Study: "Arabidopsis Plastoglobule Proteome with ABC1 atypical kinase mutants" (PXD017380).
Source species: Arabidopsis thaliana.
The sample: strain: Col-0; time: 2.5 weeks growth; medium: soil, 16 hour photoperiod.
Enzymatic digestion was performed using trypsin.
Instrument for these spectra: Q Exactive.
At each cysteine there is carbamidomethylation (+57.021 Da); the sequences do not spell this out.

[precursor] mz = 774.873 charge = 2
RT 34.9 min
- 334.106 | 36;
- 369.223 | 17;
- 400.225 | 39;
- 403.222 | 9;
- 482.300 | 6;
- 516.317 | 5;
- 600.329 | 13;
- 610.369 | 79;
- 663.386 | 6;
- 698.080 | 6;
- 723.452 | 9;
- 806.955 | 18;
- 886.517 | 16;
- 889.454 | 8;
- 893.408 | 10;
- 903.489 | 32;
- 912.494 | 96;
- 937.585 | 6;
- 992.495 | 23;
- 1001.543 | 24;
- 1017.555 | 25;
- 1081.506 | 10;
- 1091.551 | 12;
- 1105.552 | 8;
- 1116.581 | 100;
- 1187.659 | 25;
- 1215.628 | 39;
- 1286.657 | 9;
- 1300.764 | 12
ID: M(+15.99)DAVDDYIPIPQR (almost certain)
Mods: oxidation on M1
Matched intensity: 50%
Backbone bonds with an ion: 8 of 12
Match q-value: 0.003
Termini: one end was not made by the enzyme
Order taken from the database: M1-D2, P9-I10, P11-R13
Explained peaks: 334.106 -> b3, 400.225 -> y3, 610.369 -> y5, 723.452 -> y6, 886.517 -> y7, 1001.543 -> y8, 1116.581 -> y9, 1215.628 -> y10, 1286.657 -> y11